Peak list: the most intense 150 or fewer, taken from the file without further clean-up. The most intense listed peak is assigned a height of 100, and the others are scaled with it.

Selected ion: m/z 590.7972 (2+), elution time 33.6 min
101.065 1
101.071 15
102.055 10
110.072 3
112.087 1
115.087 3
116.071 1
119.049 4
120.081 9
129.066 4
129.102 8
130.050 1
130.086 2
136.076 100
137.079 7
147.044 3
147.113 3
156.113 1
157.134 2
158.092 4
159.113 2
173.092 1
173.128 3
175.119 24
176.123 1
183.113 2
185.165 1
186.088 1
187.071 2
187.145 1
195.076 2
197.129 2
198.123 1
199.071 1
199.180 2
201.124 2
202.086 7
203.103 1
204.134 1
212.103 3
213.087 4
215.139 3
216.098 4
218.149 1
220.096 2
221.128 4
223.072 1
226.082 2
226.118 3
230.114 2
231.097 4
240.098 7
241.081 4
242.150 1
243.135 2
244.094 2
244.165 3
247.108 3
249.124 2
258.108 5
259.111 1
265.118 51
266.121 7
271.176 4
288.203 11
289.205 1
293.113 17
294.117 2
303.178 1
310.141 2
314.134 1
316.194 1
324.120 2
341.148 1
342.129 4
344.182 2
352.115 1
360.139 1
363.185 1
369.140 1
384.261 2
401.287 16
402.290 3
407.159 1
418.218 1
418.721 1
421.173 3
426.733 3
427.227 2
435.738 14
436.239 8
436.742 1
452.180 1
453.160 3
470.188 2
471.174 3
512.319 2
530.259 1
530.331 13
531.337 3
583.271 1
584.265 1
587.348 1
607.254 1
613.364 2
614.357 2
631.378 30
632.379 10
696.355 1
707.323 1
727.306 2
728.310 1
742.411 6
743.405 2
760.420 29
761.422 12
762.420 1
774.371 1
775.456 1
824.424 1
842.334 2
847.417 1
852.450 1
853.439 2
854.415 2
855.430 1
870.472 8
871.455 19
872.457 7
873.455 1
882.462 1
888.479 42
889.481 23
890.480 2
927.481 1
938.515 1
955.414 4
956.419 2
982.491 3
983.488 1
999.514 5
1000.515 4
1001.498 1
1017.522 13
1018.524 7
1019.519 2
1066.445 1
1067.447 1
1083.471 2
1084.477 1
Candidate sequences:
* YEQETELLR (prob. 99%)
Mods: none | Theoretical neutral mass: 1179.5772 Da | Order not shown by the fragments: none
Assigned peaks:
136.08  immonium Y
265.12  a2
888.48  y7
631.38  y5
760.42  y6
175.12  y1
889.48  y7+i
871.46  y7-17
293.11  b2
401.29  y3
101.07  immonium Q
435.74  y7-18^2
530.33  y4
1017.52  y8
761.42  y6+i
288.20  y2
102.06  immonium E
632.38  y5+i
436.24  y7-18^2+i
870.47  y7-18
240.10  EQ-18 internal
266.12  a2+i
137.08  immonium Y+i
872.46  y7-17+i
1018.52  y8+i
742.41  y6-18
258.11  EQ internal
999.51  y8-18
1000.52  y8-18+i
342.13  ETE-18 internal
158.09  y1-17
231.10  ET internal
213.09  ET-18 internal
271.18  y2-17
421.17  b3
531.34  y4+i
402.29  y3+i
215.14  EL-28 internal
344.18  TEL internal
890.48  y7+2i
512.32  y4-18
294.12  b2+i
613.36  y5-18
384.26  y3-17
1019.52  y8+2i
243.14  EL internal
230.11  EQ-28 internal
614.36  y5-17
176.12  y1+i
873.46  y7-17+2i
112.09  immonium R-17
762.42  y6+2i
360.14  ETE internal
289.21  y2+i
436.74  y7-18^2+2i
316.19  y5^2
203.10  ET-28 internal
259.11  EQ internal+i

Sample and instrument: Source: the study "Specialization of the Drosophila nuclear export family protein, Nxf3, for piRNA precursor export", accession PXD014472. This sample is of Drosophila melanogaster origin. The study asks how piRNA precursors from dual-strand clusters in Drosophila ovaries are exported from the nucleus, and identifies Bootlegger and Nxf3 as required factors. Nxf3 was immunoprecipitated from wild-type ovaries and its co-purifying proteins were identified by mass spectrometry. Experimental condition: strain: w1118; material: ovary; genotype: wild type (control); time: 3-5 days old; treatment: Nxf3 immunoprecipitation; extract: anti-Nxf3 immunoprecipitate, on-bead trypsin digest. Digestion protease: trypsin. Note that the data were acquired on Q Exactive HF with HCD fragmentation.